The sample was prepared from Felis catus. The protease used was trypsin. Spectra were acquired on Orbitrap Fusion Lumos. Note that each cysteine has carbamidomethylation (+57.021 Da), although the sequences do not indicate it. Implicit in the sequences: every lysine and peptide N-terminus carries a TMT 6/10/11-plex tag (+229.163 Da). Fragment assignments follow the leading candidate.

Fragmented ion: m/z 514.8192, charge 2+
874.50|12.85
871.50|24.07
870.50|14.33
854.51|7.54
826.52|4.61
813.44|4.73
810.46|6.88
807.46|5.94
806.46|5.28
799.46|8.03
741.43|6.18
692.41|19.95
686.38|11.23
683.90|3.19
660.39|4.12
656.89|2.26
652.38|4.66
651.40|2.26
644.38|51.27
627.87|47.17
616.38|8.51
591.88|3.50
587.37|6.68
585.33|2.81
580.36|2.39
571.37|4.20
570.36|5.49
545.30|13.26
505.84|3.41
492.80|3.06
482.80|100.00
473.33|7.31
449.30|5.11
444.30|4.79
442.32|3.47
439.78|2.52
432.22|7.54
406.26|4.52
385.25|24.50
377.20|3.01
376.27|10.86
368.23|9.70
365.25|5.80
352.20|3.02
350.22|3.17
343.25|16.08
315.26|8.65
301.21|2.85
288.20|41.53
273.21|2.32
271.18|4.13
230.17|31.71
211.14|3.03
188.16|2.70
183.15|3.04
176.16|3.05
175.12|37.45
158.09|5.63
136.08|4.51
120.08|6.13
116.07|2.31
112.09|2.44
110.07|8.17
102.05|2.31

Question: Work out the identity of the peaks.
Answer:
- 644.38: b4
- 288.20: y2
- 175.12: y1
- 230.17: whole tag
- 385.25: y3
- 343.25: b1
- 686.38: y6
- 368.23: y3-NH3
- 315.26: a1
- 616.38: a4
- 854.51: b6
- 741.43: b5
- 158.09: y1-NH3
- 444.30: b2
- 826.52: a6
- 271.18: y2-NH3
- 585.33: y5
- 112.09: immonium R-NH3
- 102.05: immonium E

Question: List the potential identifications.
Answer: LTAEPLR
ID confidence: 0.95
Close rivals: nothing close

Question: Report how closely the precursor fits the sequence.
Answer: Calculation gives m/z 514.8187, hence an error of +0.9 ppm.

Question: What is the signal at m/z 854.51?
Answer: The ion observed at m/z 854.51 is b6. It represents the first 6 residues (LTAEPL), charge 1+.